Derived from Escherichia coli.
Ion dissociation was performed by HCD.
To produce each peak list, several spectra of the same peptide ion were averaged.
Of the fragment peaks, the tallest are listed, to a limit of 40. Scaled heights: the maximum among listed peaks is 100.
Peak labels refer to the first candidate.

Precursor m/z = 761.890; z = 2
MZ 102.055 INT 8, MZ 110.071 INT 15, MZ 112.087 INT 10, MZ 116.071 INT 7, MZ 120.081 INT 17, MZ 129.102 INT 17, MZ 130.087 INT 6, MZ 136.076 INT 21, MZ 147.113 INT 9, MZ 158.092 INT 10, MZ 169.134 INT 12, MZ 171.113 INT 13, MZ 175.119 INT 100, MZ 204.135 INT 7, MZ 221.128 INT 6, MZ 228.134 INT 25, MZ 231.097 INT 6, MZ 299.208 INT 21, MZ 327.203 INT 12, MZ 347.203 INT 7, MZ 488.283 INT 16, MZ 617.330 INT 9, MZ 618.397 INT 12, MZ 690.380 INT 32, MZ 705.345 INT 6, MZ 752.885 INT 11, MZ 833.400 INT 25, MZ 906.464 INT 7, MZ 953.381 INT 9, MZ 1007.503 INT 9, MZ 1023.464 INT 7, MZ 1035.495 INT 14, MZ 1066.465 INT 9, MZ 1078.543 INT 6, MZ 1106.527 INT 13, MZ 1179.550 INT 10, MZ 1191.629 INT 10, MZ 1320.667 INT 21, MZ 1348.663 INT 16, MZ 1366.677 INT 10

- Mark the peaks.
  y1 +R = 175.119, y4 +ALE = 488.283, y5 +E = 617.330, y7 +SE = 833.400, y13(2+) = 705.345, b2 +LG = 171.113, b3 +G = 228.134, b4 +V = 327.203, b7 +LLD[+21.9819] = 690.380, b9 +SE = 906.464, b10 +E = 1035.495, b11 +A = 1106.527, b13 +LE = 1348.663, y1-NH3 = 158.092, y8-NH3 = 953.381, y9-NH3 = 1066.465, y10-NH3 = 1179.550, a4 = 299.208, a10 = 1007.503, a11 = 1078.543, a13 = 1320.667, p-H2O(2+) = 752.885, E immonium = 102.055, R-NH3 immonium = 112.087

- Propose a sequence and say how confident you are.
  1. LGGVLLDSEEALER with a sodium ion in place of a proton (+21.982 Da) (unlocalised) (secure, 99%)

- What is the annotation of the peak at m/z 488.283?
  The ion y4 accounts for m/z 488.283: the last 4 residues (ALER), charge 1+.